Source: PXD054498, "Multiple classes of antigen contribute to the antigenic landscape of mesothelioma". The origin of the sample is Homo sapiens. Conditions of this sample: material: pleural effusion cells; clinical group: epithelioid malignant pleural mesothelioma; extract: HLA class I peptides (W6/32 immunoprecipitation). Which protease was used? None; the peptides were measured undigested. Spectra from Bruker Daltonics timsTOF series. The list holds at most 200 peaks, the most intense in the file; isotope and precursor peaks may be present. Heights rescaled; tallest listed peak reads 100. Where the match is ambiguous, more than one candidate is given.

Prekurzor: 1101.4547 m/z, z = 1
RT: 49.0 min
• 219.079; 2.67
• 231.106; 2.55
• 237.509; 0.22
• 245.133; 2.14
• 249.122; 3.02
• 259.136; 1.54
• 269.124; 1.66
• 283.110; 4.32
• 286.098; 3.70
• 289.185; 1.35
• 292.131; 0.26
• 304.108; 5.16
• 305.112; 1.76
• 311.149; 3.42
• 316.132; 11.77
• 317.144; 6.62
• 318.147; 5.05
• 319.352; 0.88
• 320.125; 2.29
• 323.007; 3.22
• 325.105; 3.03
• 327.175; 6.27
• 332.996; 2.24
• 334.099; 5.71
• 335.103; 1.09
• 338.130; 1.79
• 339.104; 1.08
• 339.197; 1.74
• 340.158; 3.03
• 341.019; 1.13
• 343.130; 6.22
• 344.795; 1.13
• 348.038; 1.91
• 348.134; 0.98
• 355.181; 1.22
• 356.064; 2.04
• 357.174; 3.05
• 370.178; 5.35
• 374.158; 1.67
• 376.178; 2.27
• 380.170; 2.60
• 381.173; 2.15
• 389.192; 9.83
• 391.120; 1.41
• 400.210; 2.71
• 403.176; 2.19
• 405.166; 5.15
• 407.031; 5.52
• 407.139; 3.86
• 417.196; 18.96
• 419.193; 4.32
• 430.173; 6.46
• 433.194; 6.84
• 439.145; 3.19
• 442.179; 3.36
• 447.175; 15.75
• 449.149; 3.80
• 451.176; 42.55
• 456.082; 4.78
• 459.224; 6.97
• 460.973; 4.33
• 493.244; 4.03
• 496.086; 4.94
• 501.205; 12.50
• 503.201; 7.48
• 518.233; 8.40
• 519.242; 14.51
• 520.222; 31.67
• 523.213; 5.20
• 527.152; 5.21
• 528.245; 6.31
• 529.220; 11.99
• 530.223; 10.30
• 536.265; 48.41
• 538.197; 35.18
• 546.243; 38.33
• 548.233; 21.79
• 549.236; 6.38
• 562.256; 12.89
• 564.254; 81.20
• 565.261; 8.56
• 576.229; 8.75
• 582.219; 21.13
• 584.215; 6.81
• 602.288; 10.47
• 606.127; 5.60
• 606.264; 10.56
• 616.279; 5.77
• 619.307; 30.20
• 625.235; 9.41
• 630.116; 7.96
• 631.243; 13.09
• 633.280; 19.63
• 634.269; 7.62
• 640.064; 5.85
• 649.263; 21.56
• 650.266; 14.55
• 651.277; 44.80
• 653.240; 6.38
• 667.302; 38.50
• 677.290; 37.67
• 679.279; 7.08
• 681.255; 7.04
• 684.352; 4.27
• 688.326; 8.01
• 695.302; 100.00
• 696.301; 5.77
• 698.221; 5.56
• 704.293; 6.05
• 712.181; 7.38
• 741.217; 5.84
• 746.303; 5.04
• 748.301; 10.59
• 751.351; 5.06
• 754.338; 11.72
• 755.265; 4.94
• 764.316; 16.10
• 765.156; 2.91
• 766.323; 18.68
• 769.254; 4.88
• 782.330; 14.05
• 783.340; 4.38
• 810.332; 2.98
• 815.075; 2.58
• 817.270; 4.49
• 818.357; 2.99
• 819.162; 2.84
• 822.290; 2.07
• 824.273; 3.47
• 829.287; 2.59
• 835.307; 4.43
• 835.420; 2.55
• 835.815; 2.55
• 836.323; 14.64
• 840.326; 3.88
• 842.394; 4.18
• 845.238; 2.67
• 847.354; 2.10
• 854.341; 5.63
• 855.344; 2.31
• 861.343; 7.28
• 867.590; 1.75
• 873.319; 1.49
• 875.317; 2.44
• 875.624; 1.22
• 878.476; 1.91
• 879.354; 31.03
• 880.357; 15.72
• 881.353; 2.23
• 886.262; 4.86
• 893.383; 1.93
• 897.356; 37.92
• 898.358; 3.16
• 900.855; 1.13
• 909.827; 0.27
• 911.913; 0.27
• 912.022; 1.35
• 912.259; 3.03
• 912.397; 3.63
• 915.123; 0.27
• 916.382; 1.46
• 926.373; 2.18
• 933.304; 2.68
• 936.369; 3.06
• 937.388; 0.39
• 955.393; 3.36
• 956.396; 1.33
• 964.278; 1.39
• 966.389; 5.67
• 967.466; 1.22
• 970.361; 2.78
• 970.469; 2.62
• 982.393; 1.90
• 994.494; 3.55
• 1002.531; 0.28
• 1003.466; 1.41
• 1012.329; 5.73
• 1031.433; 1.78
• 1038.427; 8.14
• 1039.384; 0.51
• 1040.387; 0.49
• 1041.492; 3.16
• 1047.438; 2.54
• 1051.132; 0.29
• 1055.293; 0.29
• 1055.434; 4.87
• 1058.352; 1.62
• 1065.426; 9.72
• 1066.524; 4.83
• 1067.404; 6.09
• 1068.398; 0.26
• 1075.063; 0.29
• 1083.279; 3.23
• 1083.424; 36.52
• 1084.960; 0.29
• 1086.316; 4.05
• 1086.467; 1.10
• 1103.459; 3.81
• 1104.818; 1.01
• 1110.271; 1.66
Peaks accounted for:
  320.125 y2 +DW
  538.197 y4 +MS
  651.277 y5 +L
  249.122 b2 +FT
  451.176 b4 +SD
  564.254 b5 +L
  695.302 b6 +M
  782.330 b7 +S
  897.356 b8 +D
  633.280 y5-H2O
  748.301 y6-H2O
  835.307 y7-H2O
  936.369 y8-H2O
  546.243 b5-H2O
  677.290 b6-H2O
  764.316 b7-H2O
  879.354 b8-H2O
  536.265 a5
  667.302 a6
  754.338 a7
  1083.424 precursor-H2O
  219.079 int MS
  245.133 int LM
  286.098 int TSD-H2O
  304.108 int TSD
  334.099 int MSD
  417.196 int TSDL
  305.112 int TSD isotope
  335.103 int MSD isotope
  565.261 b5 isotope
  696.301 b6 isotope
  783.340 b7 isotope
  880.357 b8-H2O isotope
  881.353 b8-H2O 2nd isotope
  898.358 b8 isotope
  937.388 y8-H2O isotope
Leading candidate: FTSDLMSDW
Assignment confidence: almost certain
Modified residues: none
Chemical formula: C49H68N10O17S
Mass error: -0.9 ppm
Share of listed intensity explained: 47%
Backbone bonds with an ion: 6 of 8
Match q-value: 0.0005
Protein match: Coiled-coil domain-containing protein 14 (CCDC14, Q49A88)
Precursor neutral mass: 1100.447 Da
Order not fixed by the main ion series: F1-T2, S3-D4